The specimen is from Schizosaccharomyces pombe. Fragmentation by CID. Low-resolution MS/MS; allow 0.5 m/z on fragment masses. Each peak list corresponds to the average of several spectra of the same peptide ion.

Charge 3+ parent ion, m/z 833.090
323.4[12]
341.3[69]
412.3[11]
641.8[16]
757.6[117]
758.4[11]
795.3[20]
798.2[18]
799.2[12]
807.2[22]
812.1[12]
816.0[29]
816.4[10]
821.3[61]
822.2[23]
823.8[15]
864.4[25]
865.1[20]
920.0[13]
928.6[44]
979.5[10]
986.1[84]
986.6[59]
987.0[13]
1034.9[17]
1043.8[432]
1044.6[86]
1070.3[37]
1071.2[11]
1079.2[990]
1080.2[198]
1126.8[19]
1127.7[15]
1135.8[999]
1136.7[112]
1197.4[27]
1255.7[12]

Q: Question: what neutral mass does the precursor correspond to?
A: Result 2496.248 Da; calc: (m/z − 1.00728) × 3.

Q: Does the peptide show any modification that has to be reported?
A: Nope.

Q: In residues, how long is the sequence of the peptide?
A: The peptide has 21 residues.

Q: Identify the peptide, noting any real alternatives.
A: NLLADDQDELDLYNLLQNHLK
Estimated confidence: 0.99

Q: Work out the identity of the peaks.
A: 341.3 is b3, 757.6 is y19+++, 807.2 is y13++, 928.6 is y15++, 986.1 is y16++, 1043.8 is y17++, 1070.3 is y18-H2O++, 1079.2 is y18++, 1135.8 is y19++, 1255.7 is y10

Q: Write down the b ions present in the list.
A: b3.

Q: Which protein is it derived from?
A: Uncharacterized protein C19F5.03 (SPBC19F5.03, O60162), residues 91 to 111.